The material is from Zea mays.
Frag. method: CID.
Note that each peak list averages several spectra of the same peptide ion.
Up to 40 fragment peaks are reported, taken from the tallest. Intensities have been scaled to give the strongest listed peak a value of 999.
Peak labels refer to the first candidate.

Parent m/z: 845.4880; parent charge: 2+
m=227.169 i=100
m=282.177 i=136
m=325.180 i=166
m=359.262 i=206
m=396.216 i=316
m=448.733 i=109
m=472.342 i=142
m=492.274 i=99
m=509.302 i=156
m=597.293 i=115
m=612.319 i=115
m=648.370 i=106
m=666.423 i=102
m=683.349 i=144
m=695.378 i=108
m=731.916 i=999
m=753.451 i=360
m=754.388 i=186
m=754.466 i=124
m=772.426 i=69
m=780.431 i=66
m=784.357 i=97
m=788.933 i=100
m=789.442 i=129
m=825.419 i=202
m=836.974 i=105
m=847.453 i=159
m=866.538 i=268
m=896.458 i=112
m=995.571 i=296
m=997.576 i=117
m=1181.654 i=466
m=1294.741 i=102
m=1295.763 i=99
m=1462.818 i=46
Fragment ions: 359.262 -> y_3+; 472.342 -> y_4+; 666.423 -> y_6+; 753.451 -> y_7+; 866.538 -> y_8+; 995.571 -> y_9+; 1181.654 -> y_10+; 1294.741 -> y_11+; 1462.818 -> y_13+; 731.916 -> y_13++; 788.933 -> y_14++; 325.180 -> b_3+; 396.216 -> b_4+; 509.302 -> b_5+; 695.378 -> b_6+; 772.426 -> b_14++; 780.431 -> y_14-NH3++; 492.274 -> b_5-NH3+; 836.974 -> precursor-NH3++; 282.177 -> internal PAI; 597.293 -> internal PAIWE; 754.466 -> y_7+ 13C; 789.442 -> y_14++ 13C; 1295.763 -> y_11+ 13C
First choice: INPAIWELSGHLVLK, 0.99
Calculated monoisotopic mass: 1688.9614 Da
Bonds covered: 12 of 14
Residues whose order the peaks leave open: G10-H11, V13-L14